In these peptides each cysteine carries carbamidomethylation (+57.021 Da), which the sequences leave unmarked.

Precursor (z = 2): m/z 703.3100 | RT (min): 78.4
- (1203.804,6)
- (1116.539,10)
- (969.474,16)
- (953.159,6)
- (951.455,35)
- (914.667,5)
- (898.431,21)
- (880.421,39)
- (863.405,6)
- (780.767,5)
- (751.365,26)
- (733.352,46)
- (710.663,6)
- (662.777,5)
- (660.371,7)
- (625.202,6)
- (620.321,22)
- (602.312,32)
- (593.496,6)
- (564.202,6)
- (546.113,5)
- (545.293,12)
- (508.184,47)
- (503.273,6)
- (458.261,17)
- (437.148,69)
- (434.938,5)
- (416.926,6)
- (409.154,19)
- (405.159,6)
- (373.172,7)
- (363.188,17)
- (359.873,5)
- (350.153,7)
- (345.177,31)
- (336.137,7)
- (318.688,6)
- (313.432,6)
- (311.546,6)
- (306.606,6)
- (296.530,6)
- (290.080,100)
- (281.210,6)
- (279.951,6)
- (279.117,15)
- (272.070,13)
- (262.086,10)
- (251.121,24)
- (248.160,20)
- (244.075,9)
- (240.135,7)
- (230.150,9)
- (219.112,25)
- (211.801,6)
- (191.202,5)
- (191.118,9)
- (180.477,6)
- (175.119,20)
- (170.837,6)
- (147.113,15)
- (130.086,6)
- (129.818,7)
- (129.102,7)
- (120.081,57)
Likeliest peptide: [+43.0058]-DMFAFMGSLDTK
ID confidence: 99%
PTMs: carbamylation on the N-terminus | Molecular formula: C61H92N14O20S2 | Calculated monoisotopic mass: 1404.6054 Da | Precursor mass error: +0.1 ppm | Share of listed intensity explained: 80% | Measured neutral mass: 1404.605 Da
Peak identities:
147.113  y1
248.160  y2
363.188  y3
620.321  y6
751.365  y7
898.431  y8
969.474  y9
1116.539  y10
290.080  b2
437.148  b3
508.184  b4
129.102  y1-H2O
130.086  y1-NH3
230.150  y2-H2O
345.177  y3-H2O
458.261  y4-H2O
545.293  y5-H2O
602.312  y6-H2O
733.352  y7-H2O
880.421  y8-H2O
951.455  y9-H2O
272.070  b2-H2O
262.086  a2
409.154  a3
191.118  int(FA-CO)
219.112  int(FA)
251.121  int(MF-CO)
279.117  int(MF)
336.137  int(FMG)
350.153  int(MFA)
373.172  int(GSLD)
120.081  imm F

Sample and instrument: The sample derives from Homo sapiens. Experimental condition: clinical group: histologically normal; time: adult; material: CD4+ T cells; extract: basic reversed-phase peptide fractionation; method: basic reversed-phase fractionation, LTQ Orbitrap Elite; fraction: 13. The proteins underwent trypsin digestion. Fragment ions were generated by HCD.